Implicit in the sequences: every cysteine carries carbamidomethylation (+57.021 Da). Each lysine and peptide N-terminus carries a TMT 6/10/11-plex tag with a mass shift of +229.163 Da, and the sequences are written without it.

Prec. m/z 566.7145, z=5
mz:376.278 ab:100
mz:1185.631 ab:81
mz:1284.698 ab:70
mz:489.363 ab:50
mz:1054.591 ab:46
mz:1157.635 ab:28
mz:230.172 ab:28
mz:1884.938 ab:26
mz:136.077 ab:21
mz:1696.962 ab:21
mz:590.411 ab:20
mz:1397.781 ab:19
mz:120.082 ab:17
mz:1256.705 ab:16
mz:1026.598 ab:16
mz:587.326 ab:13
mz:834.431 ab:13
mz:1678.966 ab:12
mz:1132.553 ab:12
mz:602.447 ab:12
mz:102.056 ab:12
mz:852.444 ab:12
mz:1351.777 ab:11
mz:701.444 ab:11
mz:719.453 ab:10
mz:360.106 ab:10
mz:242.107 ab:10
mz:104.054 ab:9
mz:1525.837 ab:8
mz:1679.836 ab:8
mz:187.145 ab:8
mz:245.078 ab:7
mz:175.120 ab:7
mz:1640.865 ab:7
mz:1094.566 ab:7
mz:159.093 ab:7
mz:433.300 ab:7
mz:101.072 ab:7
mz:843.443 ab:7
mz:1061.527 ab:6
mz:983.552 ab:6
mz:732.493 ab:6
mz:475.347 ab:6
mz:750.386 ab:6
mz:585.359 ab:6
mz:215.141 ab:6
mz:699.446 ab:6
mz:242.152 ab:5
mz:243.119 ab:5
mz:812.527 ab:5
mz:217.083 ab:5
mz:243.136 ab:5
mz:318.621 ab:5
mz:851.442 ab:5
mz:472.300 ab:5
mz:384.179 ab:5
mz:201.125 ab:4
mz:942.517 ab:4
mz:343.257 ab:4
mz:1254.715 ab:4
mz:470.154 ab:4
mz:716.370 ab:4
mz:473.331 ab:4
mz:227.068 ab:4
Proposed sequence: LGRPSGEGAMVLQDEDILETIK
Reliability: near certain, 99%
Elemental formula: C117[13C]8H211N29[15N]2O40S; Theoretical neutral mass: 2828.5359 Da; Precursor error: +0.1 ppm; Explained intensity: 68%; Bonds covered: 13 of 21; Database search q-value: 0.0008; From protein: DNA-directed RNA polymerase subunit beta (rpoB, Q0K606); Taxon: Cupriavidus necator; Neutral mass: 2828.536 Da; Order not fixed by the main ion series: G2-G8, E15-D16
Identified fragments:
mz:376.278 ab:100 (y1)
mz:1185.631 ab:81 (b10)
mz:1284.698 ab:70 (b11)
mz:489.363 ab:50 (y2)
mz:1054.591 ab:46 (b9)
mz:1157.635 ab:28 (a10)
mz:230.172 ab:28 (cleaved tag)
mz:1884.938 ab:26 (b16)
mz:136.077 ab:21 (?)
mz:1696.962 ab:21 (?)
mz:590.411 ab:20 (y3)
mz:1397.781 ab:19 (b12)
mz:120.082 ab:17 (?)
mz:1256.705 ab:16 (a11)
mz:1026.598 ab:16 (a9)
mz:587.326 ab:13 (?)
mz:834.431 ab:13 (?)
mz:1678.966 ab:12 (?)
mz:1132.553 ab:12 (?)
mz:602.447 ab:12 (?)
mz:102.056 ab:12 (E immonium)
mz:852.444 ab:12 (?)
mz:1351.777 ab:11 (?)
mz:701.444 ab:11 (y4-H2O)
mz:719.453 ab:10 (y4)
mz:360.106 ab:10 (int DED)
mz:242.107 ab:10 (?)
mz:104.054 ab:9 (M immonium)
mz:1525.837 ab:8 (b13)
mz:1679.836 ab:8 (?)
mz:187.145 ab:8 (int TI-CO)
mz:245.078 ab:7 (int DE)
mz:175.120 ab:7 (?)
mz:1640.865 ab:7 (b14)
mz:1094.566 ab:7 (?)
mz:159.093 ab:7 (?)
mz:433.300 ab:7 (?)
mz:101.072 ab:7 (Q immonium)
mz:843.443 ab:7 (?)
mz:1061.527 ab:6 (?)
mz:983.552 ab:6 (b8)
mz:732.493 ab:6 (?)
mz:475.347 ab:6 (?)
mz:750.386 ab:6 (?)
mz:585.359 ab:6 (?)
mz:215.141 ab:6 (int TI)
mz:699.446 ab:6 (?)
mz:242.152 ab:5 (int LQ)
mz:243.119 ab:5 (?)
mz:812.527 ab:5 (?)
mz:217.083 ab:5 (int DE-CO)
mz:243.136 ab:5 (int LE)
mz:318.621 ab:5 (?)
mz:851.442 ab:5 (?)
mz:472.300 ab:5 (?)
mz:384.179 ab:5 (?)
mz:201.125 ab:4 (?)
mz:942.517 ab:4 (?)
mz:343.257 ab:4 (b1)
mz:1254.715 ab:4 (?)
mz:470.154 ab:4 (?)
mz:716.370 ab:4 (?)
mz:473.331 ab:4 (?)
mz:227.068 ab:4 (int DE-H2O)

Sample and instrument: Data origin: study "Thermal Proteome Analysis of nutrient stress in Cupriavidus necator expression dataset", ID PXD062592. Organism of origin: Cupriavidus necator H16. The sample: strain: H16; material: cells. Digest: trypsin. The instrument used was Q Exactive. Fragment peaks have been charge-reduced to 1+ wherever their charge could be determined.